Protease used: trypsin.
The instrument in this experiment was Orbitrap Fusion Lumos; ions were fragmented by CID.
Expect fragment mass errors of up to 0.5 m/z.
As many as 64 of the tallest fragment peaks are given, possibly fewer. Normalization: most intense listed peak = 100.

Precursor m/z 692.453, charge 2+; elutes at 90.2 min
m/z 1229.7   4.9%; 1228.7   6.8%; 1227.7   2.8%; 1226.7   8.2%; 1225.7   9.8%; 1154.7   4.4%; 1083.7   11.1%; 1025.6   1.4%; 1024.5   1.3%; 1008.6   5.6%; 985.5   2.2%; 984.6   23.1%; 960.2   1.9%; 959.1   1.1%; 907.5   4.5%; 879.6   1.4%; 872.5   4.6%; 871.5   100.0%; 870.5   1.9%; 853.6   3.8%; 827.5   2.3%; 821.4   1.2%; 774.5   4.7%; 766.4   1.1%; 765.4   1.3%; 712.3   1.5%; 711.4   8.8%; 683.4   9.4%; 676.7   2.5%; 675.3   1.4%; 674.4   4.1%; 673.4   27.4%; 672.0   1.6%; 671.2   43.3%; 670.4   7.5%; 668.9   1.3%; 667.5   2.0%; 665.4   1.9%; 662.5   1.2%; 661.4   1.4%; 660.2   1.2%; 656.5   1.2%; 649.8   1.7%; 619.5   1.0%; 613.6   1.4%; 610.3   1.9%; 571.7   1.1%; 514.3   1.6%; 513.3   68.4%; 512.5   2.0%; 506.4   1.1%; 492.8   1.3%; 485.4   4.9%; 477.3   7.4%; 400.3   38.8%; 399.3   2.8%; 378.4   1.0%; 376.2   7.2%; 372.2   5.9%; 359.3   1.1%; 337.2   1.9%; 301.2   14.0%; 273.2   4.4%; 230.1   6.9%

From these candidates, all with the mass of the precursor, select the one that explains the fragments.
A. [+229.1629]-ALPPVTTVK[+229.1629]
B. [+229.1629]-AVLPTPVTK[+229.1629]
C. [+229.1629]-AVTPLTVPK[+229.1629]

Best fit: B

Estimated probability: 99%
Annotation:
  376.2 y1 +K[+229.1629]
  477.3 y2 +T
  673.4 y4 +PV
  774.5 y5 +T
  871.5 y6 +P
  984.6 y7 +L
  1083.7 y8 +V
  301.2 b1 +[+229.1629]-A
  400.3 b2 +V
  513.3 b3 +L
  711.4 b5 +PT
  907.5 b7 +PV
  1008.6 b8 +T
  853.6 y6-H2O
  273.2 a1
  372.2 a2
  485.4 a3
  683.4 prec-H2O(2+)
  514.3 b3 M+1
  674.4 y4 M+1
  712.3 b5 M+1
  872.5 y6 M+1
  985.5 y7 M+1